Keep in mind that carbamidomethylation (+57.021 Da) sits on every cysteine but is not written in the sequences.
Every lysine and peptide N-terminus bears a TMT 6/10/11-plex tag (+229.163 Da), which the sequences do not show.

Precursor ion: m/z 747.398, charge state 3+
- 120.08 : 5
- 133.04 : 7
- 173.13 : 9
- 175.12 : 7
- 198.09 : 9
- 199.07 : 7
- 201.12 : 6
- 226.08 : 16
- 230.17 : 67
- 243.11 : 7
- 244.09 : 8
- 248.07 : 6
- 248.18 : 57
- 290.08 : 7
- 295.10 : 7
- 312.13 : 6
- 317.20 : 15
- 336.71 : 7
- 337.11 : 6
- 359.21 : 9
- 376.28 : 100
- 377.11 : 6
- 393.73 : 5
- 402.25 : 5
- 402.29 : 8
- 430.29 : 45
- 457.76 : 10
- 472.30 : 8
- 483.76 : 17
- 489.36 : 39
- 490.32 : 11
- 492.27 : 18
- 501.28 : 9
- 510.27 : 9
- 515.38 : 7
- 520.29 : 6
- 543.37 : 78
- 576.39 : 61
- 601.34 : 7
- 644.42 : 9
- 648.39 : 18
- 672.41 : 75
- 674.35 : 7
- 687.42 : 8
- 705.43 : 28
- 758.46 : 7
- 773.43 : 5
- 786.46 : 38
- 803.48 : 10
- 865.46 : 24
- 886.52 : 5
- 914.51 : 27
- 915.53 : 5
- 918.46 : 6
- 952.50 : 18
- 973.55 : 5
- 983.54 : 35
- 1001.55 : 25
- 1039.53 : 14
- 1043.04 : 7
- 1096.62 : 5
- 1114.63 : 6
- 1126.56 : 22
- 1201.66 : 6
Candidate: SLLENQSLSSSCESLK
Estimated confidence: very strong
Also possible: none
Modified residues: only the fixed ones
Chemical formula: C88[13C]8H164N22[15N]2O34S
Bond coverage: 15 of 15
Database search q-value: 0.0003
Source protein: Golgin subfamily B member 1 (GOLGB1, Q14789)
Residues: 1558-1573
Taxon: Homo sapiens
Measured neutral mass: 2239.172 Da
Residues whose order the peaks leave open: none
Annotated peaks: 376.28: y1; 543.37: b3; 672.41: b4; 230.17: tag ion; 576.39: y3; 430.29: b2; 489.36: y2; 786.46: b5; 983.54: b7-H2O; 705.43: y4; 914.51: b6; 1001.55: b7; 865.46: y5; 1126.56: y8; 952.50: y6; 226.08: internal EN-H2O; 317.20: b1; 1039.53: y7; 173.13: internal SL-CO; 644.42: a4; 402.29: a2; 244.09: internal EN; 687.42: y4-H2O; 515.38: a3; 290.08: internal CE; 133.04: imm(C(cam)); 758.46: a5; 243.11: internal NQ; 1114.63: b8; 1201.66: b9; 201.12: internal SL; 248.07: internal SC; 377.11: internal SCE; 1096.62: b8-H2O; 886.52: a6; 973.55: a7

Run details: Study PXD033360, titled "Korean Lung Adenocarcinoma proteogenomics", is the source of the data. The material is from Homo sapiens. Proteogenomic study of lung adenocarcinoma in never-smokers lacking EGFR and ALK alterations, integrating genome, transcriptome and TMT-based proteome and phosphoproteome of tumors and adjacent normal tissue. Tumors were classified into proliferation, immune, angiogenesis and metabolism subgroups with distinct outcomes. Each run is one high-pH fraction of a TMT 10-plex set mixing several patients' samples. Experimental condition: material: lung tissue; clinical group: never-smoker lung adenocarcinoma without EGFR or ALK alteration; extract: tryptic peptides, high-pH reversed-phase fraction, global proteome; fraction: 20. Proteolysis was carried out with trypsin. Spectra from Q Exactive, fragmentation method HCD.